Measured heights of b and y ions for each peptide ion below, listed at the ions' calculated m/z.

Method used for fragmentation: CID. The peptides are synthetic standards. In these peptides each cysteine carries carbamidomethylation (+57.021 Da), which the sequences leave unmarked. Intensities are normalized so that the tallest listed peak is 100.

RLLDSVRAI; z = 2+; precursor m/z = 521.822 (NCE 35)
203.14: 3 y2, 270.19: 1 b2, 273.17: 1 y5++, 293.17: 1 b5++, 359.24: 1 y3, 383.28: 4 b3
387.23: 1 y7++, 420.76: 35 b7++, 443.77: 2 y8++, 456.27: 15 b8++, 458.31: 4 y4, 498.30: 100 b4
545.34: 90 y5, 585.34: 5 b5, 660.37: 5 y6, 684.40: 9 b6, 773.45: 7 y7, 840.51: 1 b7
886.54: 9 y8, 911.54: 2 b8

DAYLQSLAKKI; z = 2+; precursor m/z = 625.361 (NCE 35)
187.07: 2 b2, 260.20: 25 y2, 330.23: 1 y6++, 350.13: 49 b3, 388.29: 16 y3, 394.26: 2 y7++
450.80: 17 y8++, 459.33: 24 y4, 463.22: 19 b4, 495.77: 4 b9++, 532.33: 61 y9++, 559.81: 57 b10++
567.85: 100 y10++, 572.41: 14 y5, 591.28: 9 b5, 659.45: 45 y6, 678.31: 7 b6, 787.50: 39 y7
791.39: 10 b7, 862.43: 20 b8, 900.59: 34 y8, 990.53: 6 b9, 1063.65: 7 y9, 1118.62: 9 b10

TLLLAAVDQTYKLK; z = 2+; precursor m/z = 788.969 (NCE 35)
260.20: 5 y2, 328.22: 21 b3, 388.29: 7 y3, 441.31: 7 b4, 448.25: 1 y7++, 497.78: 2 y8++
512.34: 11 b5, 533.30: 4 y9++, 551.36: 16 y4, 568.82: 19 y10++, 583.38: 19 b6, 625.36: 39 y11++
652.40: 12 y5, 659.37: 2 b12++, 681.90: 94 y12++, 682.45: 94 b7, 715.92: 2 b13++, 738.45: 7 y13++
780.46: 63 y6, 797.48: 4 b8, 895.49: 72 y7, 925.54: 3 b9, 994.56: 66 y8, 1026.58: 8 b10
1065.59: 100 y9, 1136.63: 89 y10, 1189.65: 5 b11, 1249.72: 28 y11, 1317.74: 4 b12, 1362.80: 6 y12
1430.83: 21 b13

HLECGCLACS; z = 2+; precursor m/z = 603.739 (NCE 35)
251.15: 1 b2, 266.08: 17 y2, 299.13: 1 b5++, 337.12: 8 y3, 379.14: 1 b6++, 380.19: 2 b3
435.68: 4 b7++, 450.20: 6 y4, 471.20: 20 b8++, 540.22: 3 b4, 551.22: 100 b9++, 597.24: 1 b5
610.23: 1 y5, 667.25: 2 y6, 757.28: 11 b6, 827.28: 4 y7, 870.36: 25 b7, 941.40: 51 b8
956.33: 1 y8, 1069.41: 1 y9, 1101.43: 1 b9

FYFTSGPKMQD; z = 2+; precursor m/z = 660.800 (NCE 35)
262.10: 8 y2, 309.65: 1 y5++, 311.14: 38 b2, 338.16: 1 y6++, 393.14: 6 y3, 432.20: 1 y8++
458.21: 16 b3, 464.73: 1 b8++, 505.73: 14 y9++, 521.24: 6 y4, 530.25: 6 b9++, 559.26: 19 b4
594.28: 100 b10++, 618.29: 41 y5, 646.29: 12 b5, 675.31: 54 y6, 703.31: 11 b6, 762.35: 51 y7
800.36: 2 b7, 863.39: 48 y8, 928.46: 13 b8, 1010.46: 67 y9, 1059.50: 28 b9, 1173.52: 2 y10
1187.56: 5 b10

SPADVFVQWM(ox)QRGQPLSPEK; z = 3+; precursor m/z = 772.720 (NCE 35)
256.13: 3 b3, 276.16: 1 y2, 287.17: 1 y5++, 371.16: 7 b4, 373.21: 7 y3, 399.72: 1 y7++
428.23: 2 y8++, 460.24: 5 y4, 470.22: 10 b5, 506.28: 2 y9++, 570.31: 6 y10++, 573.32: 6 y5
617.29: 10 b6, 643.83: 15 y11++, 670.38: 16 y6, 716.36: 23 b7, 731.35: 13 b12++, 736.87: 16 y12++
798.44: 4 y7, 800.90: 29 y13++, 823.89: 12 b14++, 844.42: 8 b8, 850.43: 41 y14++, 855.46: 10 y8
872.42: 3 b15++, 923.97: 59 y15++, 928.96: 9 b16++, 972.48: 11 b17++, 973.50: 100 y16++, 1011.56: 3 y9
1031.01: 23 y17++, 1066.53: 39 y18++, 1085.52: 5 b19++, 1115.06: 2 y19++, 1139.62: 1 y10, 1177.53: 4 b10
1286.65: 1 y11, 1305.59: 1 b11, 1461.69: 1 b12, 1472.73: 1 y12, 1518.72: 1 b13, 1600.79: 1 y13
1646.77: 1 b14, 1856.91: 1 b16

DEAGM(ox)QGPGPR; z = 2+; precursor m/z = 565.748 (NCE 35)
175.12: 2 y1, 242.14: 1 y5++, 245.08: 31 b2, 272.17: 14 y2, 306.17: 1 y6++, 316.11: 12 b3
329.19: 6 y3, 373.14: 6 b4, 379.68: 11 y7++, 408.20: 12 y8++, 426.25: 64 y4, 443.71: 100 y9++
483.27: 86 y5, 508.23: 15 y10++, 520.17: 20 b5, 611.33: 56 y6, 648.23: 19 b6, 705.25: 15 b7
758.36: 19 y7, 802.30: 1 b8, 815.38: 63 y8, 859.33: 5 b9, 886.42: 32 y9, 956.38: 1 b10
1015.46: 1 y10

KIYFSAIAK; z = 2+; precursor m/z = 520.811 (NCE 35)
147.11: 1 y1, 201.64: 1 y4++, 218.15: 5 y2, 242.19: 8 b2, 245.16: 1 y5++, 318.69: 1 y6++
320.18: 1 b5++, 331.23: 2 y3, 400.22: 1 y7++, 402.27: 2 y4, 405.25: 3 b3, 412.24: 1 b7++
447.76: 1 b8++, 456.76: 1 y8++, 489.30: 7 y5, 552.32: 1 b4, 636.37: 17 y6, 639.35: 1 b5
710.39: 2 b6, 799.43: 100 y7, 823.47: 9 b7, 894.51: 9 b8, 912.52: 68 y8

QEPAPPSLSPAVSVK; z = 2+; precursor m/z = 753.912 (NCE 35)
246.18: 1 y2, 258.11: 2 b2, 333.21: 3 y3, 344.21: 1 y7++, 355.16: 1 b3, 426.20: 4 b4
432.28: 1 y4, 444.26: 1 y9++, 492.79: 1 y10++, 503.32: 1 y5, 523.25: 1 b5, 541.32: 100 y11++
576.83: 1 y12++, 600.37: 5 y6, 620.30: 1 b6, 625.36: 48 y13++, 687.40: 11 y7, 689.88: 1 y14++
707.34: 1 b7, 800.49: 3 y8, 820.42: 1 b8, 887.52: 1 y9, 907.45: 1 b9, 984.57: 6 y10
1004.50: 1 b10, 1075.54: 1 b11, 1081.63: 31 y11, 1152.66: 1 y12, 1174.61: 1 b12, 1249.72: 14 y13
1261.64: 1 b13, 1360.71: 1 b14, 1378.76: 1 y14

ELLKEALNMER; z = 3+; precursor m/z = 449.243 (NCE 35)
152.58: 1 y2++, 175.12: 3 y1, 218.10: 7 y3++, 243.13: 2 b2, 275.13: 38 y4++, 304.16: 26 y2
307.18: 1 b5++, 331.67: 19 y5++, 342.70: 1 b6++, 356.22: 1 b3, 367.19: 4 y6++, 399.24: 3 b7++
431.71: 16 y7++, 435.20: 47 y3, 456.26: 1 b8++, 484.31: 1 b4, 495.76: 34 y8++, 521.78: 1 b9++
549.24: 100 y4, 552.30: 32 y9++, 613.36: 1 b5, 662.33: 8 y5, 684.39: 1 b6, 733.37: 1 y6
797.48: 1 b7, 862.41: 1 y7, 911.52: 1 b8

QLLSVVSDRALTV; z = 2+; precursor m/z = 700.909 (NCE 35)
219.13: 16 y2, 242.15: 6 b2, 332.22: 3 y3, 355.23: 14 b3, 381.21: 1 y7++, 403.26: 2 y4
442.27: 5 b4, 480.28: 1 y9++, 499.79: 2 b9++, 535.30: 39 b10++, 541.33: 11 b5, 559.36: 9 y5
580.34: 2 y11++, 591.85: 24 b11++, 636.88: 1 y12++, 640.40: 9 b6, 642.37: 100 b12++, 674.38: 21 y6
727.43: 3 b7, 761.42: 58 y7, 842.46: 9 b8, 860.48: 71 y8, 959.55: 17 y9, 998.56: 9 b9
1046.58: 34 y10, 1069.60: 21 b10, 1159.67: 20 y11, 1182.68: 67 b11, 1272.75: 1 y12, 1283.73: 1 b12

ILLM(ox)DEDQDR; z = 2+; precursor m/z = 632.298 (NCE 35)
227.18: 19 b2, 290.15: 5 y2, 331.64: 1 y5++, 340.26: 10 b3, 389.15: 2 y6++, 418.20: 11 y3
462.67: 7 y7++, 487.29: 17 b4, 519.21: 100 y8++, 533.23: 18 y4, 575.76: 29 y9++, 602.32: 11 b5
662.27: 16 y5, 731.36: 7 b6, 777.30: 55 y6, 846.39: 6 b7, 924.34: 53 y7, 974.45: 5 b8
1037.42: 65 y8, 1089.48: 8 b9, 1150.50: 4 y9